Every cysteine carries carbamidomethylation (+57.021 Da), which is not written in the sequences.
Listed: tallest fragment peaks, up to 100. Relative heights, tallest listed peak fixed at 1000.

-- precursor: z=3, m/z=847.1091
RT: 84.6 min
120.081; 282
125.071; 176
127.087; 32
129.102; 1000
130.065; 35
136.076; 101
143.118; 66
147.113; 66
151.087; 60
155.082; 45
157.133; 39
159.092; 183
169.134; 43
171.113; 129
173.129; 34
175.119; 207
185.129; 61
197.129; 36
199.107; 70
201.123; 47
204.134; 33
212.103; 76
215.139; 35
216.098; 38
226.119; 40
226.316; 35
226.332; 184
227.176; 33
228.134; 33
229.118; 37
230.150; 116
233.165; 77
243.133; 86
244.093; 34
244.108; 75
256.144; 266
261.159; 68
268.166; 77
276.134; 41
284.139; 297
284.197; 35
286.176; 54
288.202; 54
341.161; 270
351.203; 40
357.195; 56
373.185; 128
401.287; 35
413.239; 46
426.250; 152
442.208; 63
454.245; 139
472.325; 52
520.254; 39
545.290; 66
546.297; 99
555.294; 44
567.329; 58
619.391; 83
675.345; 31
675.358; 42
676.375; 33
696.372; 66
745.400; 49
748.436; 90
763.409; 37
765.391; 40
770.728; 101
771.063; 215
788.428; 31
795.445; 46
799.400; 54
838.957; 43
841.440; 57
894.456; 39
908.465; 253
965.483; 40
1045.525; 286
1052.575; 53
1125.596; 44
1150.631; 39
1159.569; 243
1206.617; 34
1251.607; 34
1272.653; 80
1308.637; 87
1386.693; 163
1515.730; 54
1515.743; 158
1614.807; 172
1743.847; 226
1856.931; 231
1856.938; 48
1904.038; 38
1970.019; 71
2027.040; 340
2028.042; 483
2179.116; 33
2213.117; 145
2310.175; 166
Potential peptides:
#1 KTPWGIIEVENLNHCEFALLR (prob. 99%)
Formula: C115H179N31O32S; Precursor error: +0.1 ppm; Matched intensity: 51%; Backbone bonds with an ion: 19 of 20; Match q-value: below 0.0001; Residues whose order the peaks leave open: K1-T2
What each peak is: y1 +R (175.12) | y2 +L (288.20) | y3 +L (401.29) | y4 +A (472.33) | y5 +F (619.39) | y6 +E (748.44) | y7 +C (908.47) | y8 +H (1045.53) | y9 +N (1159.57) | y10 +L (1272.65) | y11 +N (1386.69) | y12 +E (1515.74) | y13 +V (1614.81) | y14 +E (1743.85) | y15 +I (1856.93) | y16 +I (1970.02) | y17 +G (2027.04) | y18 +W (2213.12) | y19 +P (2310.18) | y19³⁺ (770.73) | b2 +KT (230.15) | y13-NH3²⁺ (799.40) | p-NH3³⁺ (841.44) | internal GII (284.20) | internal PWG (341.16) | internal WGI (357.20) | internal GIIE (413.24) | internal TPWG (442.21) | internal PWGI (454.25) | internal PWGII (567.33) | internal PWGIIE (696.37) | F immonium (120.08) | W immonium (159.09) | y19³⁺ M+1 (771.06) | y17 M+1 (2028.04)

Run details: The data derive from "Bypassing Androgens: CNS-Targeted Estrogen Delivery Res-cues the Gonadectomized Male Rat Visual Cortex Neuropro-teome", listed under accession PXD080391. Species of origin: Rattus norvegicus. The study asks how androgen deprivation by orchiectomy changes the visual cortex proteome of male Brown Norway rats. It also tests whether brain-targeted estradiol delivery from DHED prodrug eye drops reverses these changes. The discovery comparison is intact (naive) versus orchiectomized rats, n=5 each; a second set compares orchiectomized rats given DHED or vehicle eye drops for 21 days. Sample details: strain: Brown Norway; material: visual cortex; treatment: orchiectomy. Cleaved with trypsin. For these measurements the instrument was Orbitrap Exploris 480.